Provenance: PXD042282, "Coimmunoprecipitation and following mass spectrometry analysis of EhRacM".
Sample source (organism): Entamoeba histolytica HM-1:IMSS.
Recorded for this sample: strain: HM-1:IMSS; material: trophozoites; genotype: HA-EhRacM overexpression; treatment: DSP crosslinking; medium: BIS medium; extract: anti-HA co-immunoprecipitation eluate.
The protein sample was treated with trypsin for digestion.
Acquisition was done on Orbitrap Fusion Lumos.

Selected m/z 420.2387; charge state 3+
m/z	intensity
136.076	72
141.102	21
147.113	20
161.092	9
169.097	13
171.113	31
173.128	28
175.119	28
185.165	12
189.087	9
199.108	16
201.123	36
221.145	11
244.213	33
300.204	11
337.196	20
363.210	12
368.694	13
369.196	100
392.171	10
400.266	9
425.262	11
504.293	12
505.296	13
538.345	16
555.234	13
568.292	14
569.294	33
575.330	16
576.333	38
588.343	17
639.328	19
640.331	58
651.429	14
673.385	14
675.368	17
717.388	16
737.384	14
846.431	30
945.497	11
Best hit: LSLVEESTPKR
Match confidence: 0.99
Modified residues: none; Elemental formula: C54H95N15O19; Monoisotopic mass: 1257.6929 Da; Precursor error: +1.1 ppm; Intensity explained: 20%; Protein: Alpha-1,4 glucan phosphorylase (EHI_138380, C4M3I0); Protein positions: 454-464
Fragment ions: 201.123 = b2, 846.431 = y7, 173.128 = a2, 175.119 = y1, 588.343 = y5, 717.388 = y6, 945.497 = y8, 400.266 = y3